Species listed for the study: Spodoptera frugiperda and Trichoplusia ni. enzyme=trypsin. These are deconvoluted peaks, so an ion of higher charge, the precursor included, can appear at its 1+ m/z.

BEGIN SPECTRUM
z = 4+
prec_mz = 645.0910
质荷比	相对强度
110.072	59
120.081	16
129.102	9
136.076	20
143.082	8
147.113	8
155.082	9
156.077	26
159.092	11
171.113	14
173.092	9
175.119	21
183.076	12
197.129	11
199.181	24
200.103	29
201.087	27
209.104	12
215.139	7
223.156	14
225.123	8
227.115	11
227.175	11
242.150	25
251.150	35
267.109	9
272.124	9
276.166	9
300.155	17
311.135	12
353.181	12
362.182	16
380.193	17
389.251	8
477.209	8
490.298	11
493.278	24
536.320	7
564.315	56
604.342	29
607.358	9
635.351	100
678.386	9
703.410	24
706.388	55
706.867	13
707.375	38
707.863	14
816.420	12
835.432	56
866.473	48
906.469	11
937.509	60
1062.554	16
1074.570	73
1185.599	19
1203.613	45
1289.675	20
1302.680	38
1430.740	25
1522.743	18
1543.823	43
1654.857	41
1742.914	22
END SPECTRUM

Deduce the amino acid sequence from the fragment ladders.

The precursor ion at m/z 645.0910 carries charge 4+, so its neutral mass is 2576.335 Da.

y series, read from the C-terminus, beginning at water plus a proton (19.018):
y1 175.119: +156.101 = R
y2 276.166: +101.047 = T
y3 389.251: +113.085 = L/I
y4 490.298: +101.047 = T
y5 604.342: +114.044 = N
y6 703.410: +99.068 = V
y7 866.473: +163.063 = Y
y8 937.509: +71.036 = A
y9 1074.570: +137.061 = H
y10 1203.613: +129.043 = E
y11 1302.680: +99.067 = V
y12 1430.740: +128.060 = Q
y13 1543.823: +113.083 = L/I
y15 1742.914: +199.091 = tentatively A + Q, order unknown
From the end of the y ladder to the whole peptide (MH+): 834.43 = an unresolved gap

b series, N-terminal residue first, counted from a proton (1.007):
b2 251.150: +250.143 = tentatively H + L/I, order unknown
b3 380.193: +129.043 = E
b4 493.278: +113.085 = L/I
b5 564.315: +71.037 = A
b6 635.351: +71.036 = A
b7 706.388: +71.037 = A
b8 835.432: +129.044 = E
b9 906.469: +71.037 = A

The complement of y 1543.823 lies 128.06 from b 906.469: Q

Result: <250.143>ELAAAEAQLQVEHAYVNTLTR, incomplete where a mass is shown. I and L are not distinguished.

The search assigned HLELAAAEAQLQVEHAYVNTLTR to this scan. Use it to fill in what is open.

250.143 = HL (calculated 250.143)
The whole peptide comes to 2576.335 Da, against 2576.335 measured.

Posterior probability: 99%
Peak identities: 110.072 = immonium H, 136.076 = immonium Y, 143.082 = internal-AA, 173.092 = internal-AE-CO, 175.119 = y1+, 183.076 = internal-AE-H2O, 197.129 = internal-TL-H2O, 200.103 = internal-AQ, 201.087 = internal-AE, 209.104 = internal-HA, 215.139 = internal-TL, 223.156 = a2+, 242.150 = internal-QL, 251.150 = b2+, 267.109 = internal-EH, 272.124 = internal-AAE, 276.166 = y2+, 362.182 = b3-H2O+, 380.193 = b3+, 389.251 = y3+, 490.298 = y4+, 493.278 = b4+, 536.320 = a5+, 564.315 = b5+, 604.342 = y5+, 607.358 = a6+, 635.351 = b6+, 703.410 = y6+, 706.388 = b7+, 706.867 = y12-H2O++, 835.432 = b8+, 866.473 = y7+, 906.469 = b9+, 937.509 = y8+, 1074.570 = y9+, 1185.599 = y10-H2O+, 1203.613 = y10+, 1302.680 = y11+, 1430.740 = y12+, 1543.823 = y13+, 1654.857 = y14-NH3+, 1742.914 = y15+